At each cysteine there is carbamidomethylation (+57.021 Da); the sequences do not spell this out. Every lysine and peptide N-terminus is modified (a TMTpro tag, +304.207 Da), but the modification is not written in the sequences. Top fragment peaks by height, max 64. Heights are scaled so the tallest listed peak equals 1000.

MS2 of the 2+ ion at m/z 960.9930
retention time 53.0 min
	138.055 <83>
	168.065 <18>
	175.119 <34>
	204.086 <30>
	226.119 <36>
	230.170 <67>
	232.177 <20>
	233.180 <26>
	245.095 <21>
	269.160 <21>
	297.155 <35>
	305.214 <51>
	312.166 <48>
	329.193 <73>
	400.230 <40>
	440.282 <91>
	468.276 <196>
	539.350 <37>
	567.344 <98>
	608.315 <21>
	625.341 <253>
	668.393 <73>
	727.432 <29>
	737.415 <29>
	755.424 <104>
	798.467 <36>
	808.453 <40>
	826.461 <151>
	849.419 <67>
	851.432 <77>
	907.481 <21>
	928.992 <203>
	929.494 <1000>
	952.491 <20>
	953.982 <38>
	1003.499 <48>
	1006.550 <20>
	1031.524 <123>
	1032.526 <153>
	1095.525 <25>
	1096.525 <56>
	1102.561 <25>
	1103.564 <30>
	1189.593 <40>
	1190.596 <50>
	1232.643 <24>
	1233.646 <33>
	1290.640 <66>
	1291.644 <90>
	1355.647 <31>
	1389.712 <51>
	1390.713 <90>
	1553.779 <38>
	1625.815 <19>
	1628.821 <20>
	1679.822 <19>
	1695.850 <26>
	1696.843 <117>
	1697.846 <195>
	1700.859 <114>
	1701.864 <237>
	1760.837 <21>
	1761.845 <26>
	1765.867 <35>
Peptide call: YVTSAPM[Oxidation]PEPQAPGR
Probability: 0.99
Mods: oxidation on M7 | Chemical formula: C78[13C]7H134N20[15N]2O26S | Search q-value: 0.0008 | Precursor neutral mass: 1919.971 Da | Order not shown by the fragments: P6-M7, P8-E9, P10-Q11, P13-G14
Identified fragments: 175.12 -> y1, 329.19 -> y3, 400.23 -> y4, 625.34 -> y6, 851.43 -> y8, 1095.53 -> y10, 468.28 -> b1, 567.34 -> b2, 668.39 -> b3, 755.42 -> b4, 826.46 -> b5, 312.17 -> y3-NH3, 608.32 -> y6-NH3, 1031.52 -> y10-CH4SO, 1102.56 -> y11-CH4SO, 1189.59 -> y12-CH4SO, 1290.64 -> y13-CH4SO, 1389.71 -> y14-CH4SO, 737.42 -> b4-H2O, 808.45 -> b5-H2O, 1006.55 -> b7-CH4SO, 1232.64 -> b9-CH4SO, 440.28 -> a1, 539.35 -> a2, 727.43 -> a4, 798.47 -> a5, 928.99 -> parent-CH4SO²⁺, 226.12 -> APG internal, 297.16 -> PQA internal, 305.21 -> tag ion, 1032.53 -> y10-CH4SO iso1, 1103.56 -> y11-CH4SO iso1, 1190.60 -> y12-CH4SO iso1, 1233.65 -> b9-CH4SO iso1, 1291.64 -> y13-CH4SO iso1

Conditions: Sample origin: Homo sapiens. The peptides result from digestion with trypsin. The fragmentation method was HCD, and the measurements were made on Orbitrap Exploris 480.